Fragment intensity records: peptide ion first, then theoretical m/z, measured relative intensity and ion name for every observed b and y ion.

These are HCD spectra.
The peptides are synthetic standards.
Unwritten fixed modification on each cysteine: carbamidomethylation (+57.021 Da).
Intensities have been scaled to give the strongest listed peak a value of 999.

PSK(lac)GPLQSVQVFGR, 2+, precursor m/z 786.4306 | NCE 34
* 175.12 43 y1
* 185.09 49 b2
* 232.14 107 y2
* 379.21 188 y3
* 385.21 100 b3
* 442.23 127 b4
* 460.75 4 y8 2+
* 478.28 109 y4
* 539.28 14 b5
* 565.82 66 y10 2+
* 594.33 35 y11 2+
* 597.33 6 b11 2+
* 606.34 170 y5
* 652.37 34 b6
* 694.39 57 y12 2+
* 699.37 9 b13 2+
* 705.40 106 y6
* 737.90 25 y13 2+
* 780.43 44 b7
* 792.44 414 y7
* 867.46 11 b8
* 920.49 315 y8
* 966.53 10 b9
* 1033.58 92 y9
* 1094.58 24 b10
* 1130.63 585 y10
* 1187.65 999 y11
* 1193.65 15 b11
* 1340.72 8 b12
* 1387.77 127 y12
* 1397.74 8 b13
* 1474.80 143 y13

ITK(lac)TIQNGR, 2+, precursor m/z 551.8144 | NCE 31
* 175.12 71 y1
* 215.14 181 b2
* 232.14 85 y2
* 344.69 6 y6 2+
* 346.18 163 y3
* 379.23 19 b6 2+
* 415.26 68 b3
* 444.75 166 y7 2+
* 474.24 339 y4
* 495.27 189 y8 2+
* 516.30 72 b4
* 587.33 369 y5
* 629.39 4 b5
* 688.37 999 y6
* 888.49 509 y7
* 989.54 220 y8

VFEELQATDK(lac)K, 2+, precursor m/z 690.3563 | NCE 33
* 147.11 271 y1
* 247.14 543 b2
* 347.23 999 y2
* 376.19 175 b3
* 462.26 234 y3
* 505.23 125 b4
* 563.30 332 y4
* 618.31 21 b5
* 634.34 592 y5
* 746.37 116 b6
* 762.40 336 y6
* 817.41 45 b7
* 875.48 465 y7
* 1004.53 372 y8
* 1133.57 641 y9
* 1280.64 151 y10

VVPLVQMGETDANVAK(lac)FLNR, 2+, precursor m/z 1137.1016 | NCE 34
* 175.12 188 y1
* 199.14 80 b2
* 289.16 124 y2
* 296.20 123 b3
* 402.25 124 y3
* 409.28 200 b4
* 508.35 52 b5
* 549.31 309 y4
* 749.43 174 y5
* 820.47 327 y6
* 919.54 100 y7
* 1033.58 201 y8
* 1038.03 53 y18 2+
* 1104.62 497 y9
* 1219.64 264 y10
* 1320.69 428 y11
* 1449.73 148 y12
* 1506.75 999 y13
* 1637.80 612 y14
* 1765.85 355 y15
* 1864.92 159 y16

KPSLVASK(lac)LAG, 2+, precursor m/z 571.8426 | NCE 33
* 147.08 565 y2
* 226.15 61 b2
* 260.16 64 y3
* 274.16 34 y5 2+
* 313.19 35 b3
* 426.27 114 b4
* 442.27 97 b8 2+
* 498.81 36 b9 2+
* 525.34 213 b5
* 596.38 323 b6
* 683.41 362 b7
* 883.52 999 b8
* 996.61 476 b9

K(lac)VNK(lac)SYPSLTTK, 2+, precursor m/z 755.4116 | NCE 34
* 147.11 358 y1
* 248.16 121 y2
* 300.19 265 b2
* 349.21 255 y3
* 414.23 236 b3
* 462.29 80 y4
* 549.32 84 y5
* 614.35 148 b4
* 646.38 999 y6
* 809.44 403 y7
* 896.47 698 y8
* 1096.59 208 y9
* 1210.63 751 y10
* 1309.70 102 y11

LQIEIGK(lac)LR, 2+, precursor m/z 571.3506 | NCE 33
* 175.12 161 y1
* 242.15 555 b2
* 288.20 52 y2
* 355.23 52 b3
* 484.28 30 b4
* 488.32 18 y3
* 514.81 7 y8 2+
* 545.34 352 y4
* 658.42 356 y5
* 787.47 539 y6
* 900.55 999 y7
* 1028.61 22 y8